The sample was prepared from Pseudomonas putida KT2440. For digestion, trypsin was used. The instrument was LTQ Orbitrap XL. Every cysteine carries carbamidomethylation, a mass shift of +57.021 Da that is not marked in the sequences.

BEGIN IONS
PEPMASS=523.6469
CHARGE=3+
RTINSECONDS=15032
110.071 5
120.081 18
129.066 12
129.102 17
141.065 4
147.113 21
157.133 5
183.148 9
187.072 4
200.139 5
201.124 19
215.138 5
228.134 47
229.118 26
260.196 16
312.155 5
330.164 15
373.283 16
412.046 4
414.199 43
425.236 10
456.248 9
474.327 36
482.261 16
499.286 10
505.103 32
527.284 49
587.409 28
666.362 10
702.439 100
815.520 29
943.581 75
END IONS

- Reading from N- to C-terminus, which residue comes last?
  Residue: lysine (K).

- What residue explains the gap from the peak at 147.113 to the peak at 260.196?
  The difference is 113.083, which corresponds to leucine or isoleucine (L/I), residue mass 113.084.

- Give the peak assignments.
  y1 +K 147.113, y2 +L 260.196, y3 +I 373.283, y4 +T 474.327, y5 +L 587.409, y6 +D 702.439, y7 +L 815.520, y9 +GA 943.581, b2 +AD 187.072, b4 +LN 414.199, b5 +L 527.284, y1-18 129.102, a5 499.286, GA internal 129.066, LN-28 internal 200.139, DL-28 internal 201.124, LT internal 215.138, LN internal 228.134, DL internal 229.118, DLT-18 internal 312.155, DLT internal 330.164, DLNL internal 456.248

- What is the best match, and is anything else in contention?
  ADLNLVGALDLTILK [99%]

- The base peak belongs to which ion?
  m/z 702.439 = y6; the last 6 residues (DLTILK), charge 1+.

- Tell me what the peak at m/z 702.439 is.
  m/z 702.439 corresponds to y6, i.e. the last 6 residues (DLTILK), charge 1+.

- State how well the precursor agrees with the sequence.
  The theoretical value, m/z 523.6468, yields a relative error of +0.2 ppm.